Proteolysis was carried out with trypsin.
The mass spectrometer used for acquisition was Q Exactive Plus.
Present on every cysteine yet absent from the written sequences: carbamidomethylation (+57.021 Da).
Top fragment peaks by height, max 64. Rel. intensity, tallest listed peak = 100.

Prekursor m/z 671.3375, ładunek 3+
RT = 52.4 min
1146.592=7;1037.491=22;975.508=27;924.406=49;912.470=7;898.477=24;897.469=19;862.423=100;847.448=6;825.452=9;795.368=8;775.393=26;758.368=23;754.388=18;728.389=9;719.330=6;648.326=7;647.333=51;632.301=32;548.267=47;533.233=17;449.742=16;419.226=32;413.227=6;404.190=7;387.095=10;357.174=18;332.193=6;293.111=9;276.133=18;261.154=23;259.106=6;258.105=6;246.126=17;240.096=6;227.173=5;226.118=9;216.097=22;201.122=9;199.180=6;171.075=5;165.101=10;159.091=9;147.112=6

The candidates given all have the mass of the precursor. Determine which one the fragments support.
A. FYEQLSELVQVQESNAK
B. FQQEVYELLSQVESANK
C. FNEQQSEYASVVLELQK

B, which is FQQEVYELLSQVESANK. b and y ions matched in the spectrum: 5 for A, 16 for B and 1 for C.

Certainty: high
Ions assigned: 147.112 y1, 199.180 internal LL-CO, 201.122 internal LS, 216.097 internal SQ, 227.173 internal LL, 240.096 internal QE-H2O, 258.105 internal QE, 259.106 b2-NH3, 261.154 y2, 276.133 b2, 293.111 internal YE, 332.193 y3, 357.174 internal QEV, 404.190 b3, 419.226 y4, 533.233 b4, 548.267 y5, 632.301 b5, 647.333 y6, 758.368 y7-NH3, 775.393 y7, 795.368 b6, 862.423 y8, 924.406 b7, 975.508 y9, 1037.491 b8